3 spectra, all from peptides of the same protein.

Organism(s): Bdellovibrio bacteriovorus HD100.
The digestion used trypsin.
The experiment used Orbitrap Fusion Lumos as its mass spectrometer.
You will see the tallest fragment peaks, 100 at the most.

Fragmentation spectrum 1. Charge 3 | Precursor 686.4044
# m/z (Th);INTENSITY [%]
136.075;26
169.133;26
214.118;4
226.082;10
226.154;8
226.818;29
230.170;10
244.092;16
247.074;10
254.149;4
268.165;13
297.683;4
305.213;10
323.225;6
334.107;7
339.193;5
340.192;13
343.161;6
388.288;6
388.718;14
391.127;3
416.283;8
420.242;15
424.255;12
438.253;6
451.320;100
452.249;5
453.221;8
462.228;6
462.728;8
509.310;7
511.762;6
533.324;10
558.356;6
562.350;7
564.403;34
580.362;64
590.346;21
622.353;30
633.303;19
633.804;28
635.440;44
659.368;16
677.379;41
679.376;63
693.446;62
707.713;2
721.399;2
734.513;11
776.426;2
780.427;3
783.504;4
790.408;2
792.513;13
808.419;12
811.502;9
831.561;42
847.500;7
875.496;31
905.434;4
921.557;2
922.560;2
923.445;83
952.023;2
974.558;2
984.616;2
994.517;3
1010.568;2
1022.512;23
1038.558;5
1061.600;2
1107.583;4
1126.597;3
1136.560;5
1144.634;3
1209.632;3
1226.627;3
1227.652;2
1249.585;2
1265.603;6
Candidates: {"[TMTpro]-M[Oxidation]GLGPVYSTPVALK[TMTpro]": 0.99}
Identified fragments:
- 136.075: immonium Y
- 254.149: int(GPV)
- 268.165: int(LGP)
- 305.213: intact tag
- 416.283: y5^2
- 424.255: a1
- 451.320: y1
- 452.249: b1
- 558.356: b3-CH4SO
- 564.403: y2
- 622.353: b3
- 635.440: y3
- 679.376: b4
- 734.513: y4
- 776.426: b5
- 811.502: b6-CH4SO
- 831.561: y5
- 847.500: a6
- 875.496: b6
- 974.558: b7-CH4SO
- 1010.568: a7
- 1038.558: b7
- 1061.600: b8-CH4SO
- 1107.583: b8-H2O
Likely also present: [TMTpro]-DLGSMDVNEVIEK[TMTpro], 3+, precursor 686.37. Ions: b2 533.324, y2 580.362, b3 590.346, b4 677.379, y3 693.446, y4 792.513, b5 808.419, y5 921.557, b6 923.445, b7 1022.512, b8 1136.560, b9 1265.603

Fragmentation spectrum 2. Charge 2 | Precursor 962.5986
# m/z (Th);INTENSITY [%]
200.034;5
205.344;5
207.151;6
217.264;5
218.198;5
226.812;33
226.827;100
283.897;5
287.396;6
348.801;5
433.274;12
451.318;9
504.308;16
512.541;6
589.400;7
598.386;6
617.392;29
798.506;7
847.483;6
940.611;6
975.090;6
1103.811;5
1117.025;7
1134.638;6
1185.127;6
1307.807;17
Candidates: {"[TMTpro]-QALPLLWSLFK[TMTpro]": 0.99}
Identified fragments:
- 433.274: b1
- 451.318: y1
- 504.308: b2
- 589.400: a3
- 598.386: y2
- 617.392: b3
- 798.506: y4
- 940.611: b6
- 1307.807: y8

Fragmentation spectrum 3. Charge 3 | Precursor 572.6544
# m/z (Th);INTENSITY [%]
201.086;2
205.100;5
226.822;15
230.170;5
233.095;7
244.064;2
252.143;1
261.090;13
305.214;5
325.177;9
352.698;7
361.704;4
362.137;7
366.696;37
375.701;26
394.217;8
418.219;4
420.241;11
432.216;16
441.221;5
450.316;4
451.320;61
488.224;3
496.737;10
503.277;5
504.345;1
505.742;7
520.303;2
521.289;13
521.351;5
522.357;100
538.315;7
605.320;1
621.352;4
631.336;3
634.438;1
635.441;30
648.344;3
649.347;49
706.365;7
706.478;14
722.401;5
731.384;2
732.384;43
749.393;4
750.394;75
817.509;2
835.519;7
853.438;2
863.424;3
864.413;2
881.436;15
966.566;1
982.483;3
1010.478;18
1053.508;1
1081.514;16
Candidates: {"[TMTpro]-DTQTMEALAK[TMTpro]": 0.95}
Identified fragments:
- 201.086: int(EA)
- 205.100: int(TM-CO)
- 233.095: int(TM)
- 261.090: int(ME)
- 305.214: intact tag
- 362.137: int(TME)
- 420.241: b1
- 451.320: y1
- 503.277: b2-H2O
- 504.345: y2-H2O
- 521.289: b2
- 522.357: y2
- 621.352: a3
- 631.336: b3-H2O
- 635.441: y3
- 649.347: b3
- 706.478: y4
- 722.401: a4
- 732.384: b4-H2O
- 750.394: b4
- 817.509: y5-H2O
- 835.519: y5
- 853.438: a5
- 863.424: b5-H2O
- 864.413: b5-NH3
- 881.436: b5
- 966.566: y6
- 982.483: a6
- 1010.478: b6
- 1081.514: b7

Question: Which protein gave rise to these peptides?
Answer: Acetyl-CoA acyltransferase (Bd1835, Q6MM13).

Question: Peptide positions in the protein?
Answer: QALPLLWSLFK (147-157), DTQTMEALAK (257-266), MGLGPVYSTPVALK (325-338).

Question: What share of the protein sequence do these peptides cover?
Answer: In residues: 35 of 447, or 8%.